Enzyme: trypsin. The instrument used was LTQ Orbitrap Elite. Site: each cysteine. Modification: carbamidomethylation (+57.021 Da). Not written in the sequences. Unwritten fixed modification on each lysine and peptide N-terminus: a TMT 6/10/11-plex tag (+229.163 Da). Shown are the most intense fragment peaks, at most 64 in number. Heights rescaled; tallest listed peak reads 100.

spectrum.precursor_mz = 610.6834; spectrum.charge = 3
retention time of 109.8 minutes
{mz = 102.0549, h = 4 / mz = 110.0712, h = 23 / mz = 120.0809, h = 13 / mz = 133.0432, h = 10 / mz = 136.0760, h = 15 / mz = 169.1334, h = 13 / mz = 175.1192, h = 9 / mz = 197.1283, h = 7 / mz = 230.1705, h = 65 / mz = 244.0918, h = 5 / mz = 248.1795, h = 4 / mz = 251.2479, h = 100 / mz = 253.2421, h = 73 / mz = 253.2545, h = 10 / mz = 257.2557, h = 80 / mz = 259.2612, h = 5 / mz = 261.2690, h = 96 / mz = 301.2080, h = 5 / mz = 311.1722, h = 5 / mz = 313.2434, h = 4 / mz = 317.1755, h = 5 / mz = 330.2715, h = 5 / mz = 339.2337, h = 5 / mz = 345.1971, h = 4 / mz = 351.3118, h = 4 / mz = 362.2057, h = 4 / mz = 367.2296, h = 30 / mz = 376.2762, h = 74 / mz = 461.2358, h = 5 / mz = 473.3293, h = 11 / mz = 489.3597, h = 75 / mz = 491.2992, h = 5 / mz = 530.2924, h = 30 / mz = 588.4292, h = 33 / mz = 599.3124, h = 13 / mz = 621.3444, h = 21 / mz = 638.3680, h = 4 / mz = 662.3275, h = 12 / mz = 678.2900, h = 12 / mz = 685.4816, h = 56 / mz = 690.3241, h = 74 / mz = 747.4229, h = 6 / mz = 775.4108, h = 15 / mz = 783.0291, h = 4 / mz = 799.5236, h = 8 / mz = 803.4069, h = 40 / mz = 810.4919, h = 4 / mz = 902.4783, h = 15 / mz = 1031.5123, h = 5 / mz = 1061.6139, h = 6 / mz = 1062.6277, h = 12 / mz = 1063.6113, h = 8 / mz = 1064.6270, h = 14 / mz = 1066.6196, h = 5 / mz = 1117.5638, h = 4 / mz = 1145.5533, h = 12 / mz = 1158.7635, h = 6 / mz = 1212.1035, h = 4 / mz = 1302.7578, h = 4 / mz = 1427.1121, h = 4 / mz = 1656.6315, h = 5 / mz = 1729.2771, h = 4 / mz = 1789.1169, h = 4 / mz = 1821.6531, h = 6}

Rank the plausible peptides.
HYCIVENPVLK, firm

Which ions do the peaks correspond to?
489.3597 = y2, 690.3241 = b3, 376.2762 = y1, 230.1705 = whole tag, 685.4816 = y4, 803.4069 = b4, 588.4292 = y3, 530.2924 = b2, 367.2296 = b1, 110.0712 = imm. H, 902.4783 = b5, 136.0760 = imm. Y, 775.4108 = a4, 169.1334 = PV-CO internal, 1145.5533 = b7, 662.3275 = a3, 133.0432 = imm. C(cam), 799.5236 = y5, 197.1283 = PV internal, 244.0918 = EN internal, 1031.5123 = b6, 311.1722 = NPV internal, 339.2337 = a1, 1117.5638 = a7, 102.0549 = imm. E

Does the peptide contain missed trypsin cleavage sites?
None present.